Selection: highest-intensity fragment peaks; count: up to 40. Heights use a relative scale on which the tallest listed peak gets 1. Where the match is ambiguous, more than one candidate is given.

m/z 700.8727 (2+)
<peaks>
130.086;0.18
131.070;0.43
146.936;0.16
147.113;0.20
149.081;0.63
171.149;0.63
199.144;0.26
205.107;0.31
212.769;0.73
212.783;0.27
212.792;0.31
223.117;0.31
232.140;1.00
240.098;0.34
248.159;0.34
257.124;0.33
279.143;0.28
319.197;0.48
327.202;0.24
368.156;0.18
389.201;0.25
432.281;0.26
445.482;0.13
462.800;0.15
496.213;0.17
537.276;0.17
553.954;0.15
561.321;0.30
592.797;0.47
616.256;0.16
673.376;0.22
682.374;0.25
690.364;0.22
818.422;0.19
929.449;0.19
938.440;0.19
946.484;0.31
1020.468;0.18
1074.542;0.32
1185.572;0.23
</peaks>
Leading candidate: VVQQQQEEIATK
Assignment confidence: firm
Modifications: none
Formula: C59H101N17O22
Calculated mass: 1399.7307 Da
Share of listed intensity explained: 40%
Bond coverage: 10 of 11
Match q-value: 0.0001
Source protein: Integrator complex subunit 4 (Ints4, Q8CIM8)
Protein positions: 16-27
Protein's organism: Mus musculus
Neutral mass: 1399.731 Da
Order taken from the database: none
Assigned peaks:
<peaks>
130.086;0.18 (y1-NH3)
131.070;0.43 (n/a)
146.936;0.16 (n/a)
147.113;0.20 (y1)
149.081;0.63 (n/a)
171.149;0.63 (a2)
199.144;0.26 (b2)
205.107;0.31 (n/a)
212.769;0.73 (n/a)
212.783;0.27 (n/a)
212.792;0.31 (n/a)
223.117;0.31 (n/a)
232.140;1.00 (n/a)
240.098;0.34 (n/a)
248.159;0.34 (y2)
257.124;0.33 (n/a)
279.143;0.28 (n/a)
319.197;0.48 (y3)
327.202;0.24 (b3)
368.156;0.18 (n/a)
389.201;0.25 (n/a)
432.281;0.26 (y4)
445.482;0.13 (n/a)
462.800;0.15 (n/a)
496.213;0.17 (n/a)
537.276;0.17 (n/a)
553.954;0.15 (n/a)
561.321;0.30 (y5)
592.797;0.47 (y10-H2O++)
616.256;0.16 (n/a)
673.376;0.22 (n/a)
682.374;0.25 (n/a)
690.364;0.22 (y6)
818.422;0.19 (y7)
929.449;0.19 (y8-NH3)
938.440;0.19 (n/a)
946.484;0.31 (y8)
1020.468;0.18 (n/a)
1074.542;0.32 (y9)
1185.572;0.23 (y10-NH3)
</peaks>

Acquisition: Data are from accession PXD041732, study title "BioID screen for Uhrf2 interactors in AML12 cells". Biological source: Mus musculus. Experimental condition: strain: AML12; material: hepatocyte cell line cells; genotype: doxycycline-inducible Uhrf2-BioID; treatment: doxycycline + MG-132; dose: doxycycline 10 ug/ml, MG-132 5 uM; medium: DMEM, 10% FBS, 1% penicillin/streptomycin, 50 uM biotin; extract: streptavidin pull-down of biotinylated proteins. The digest was prepared with trypsin. The data come from Q Exactive HF.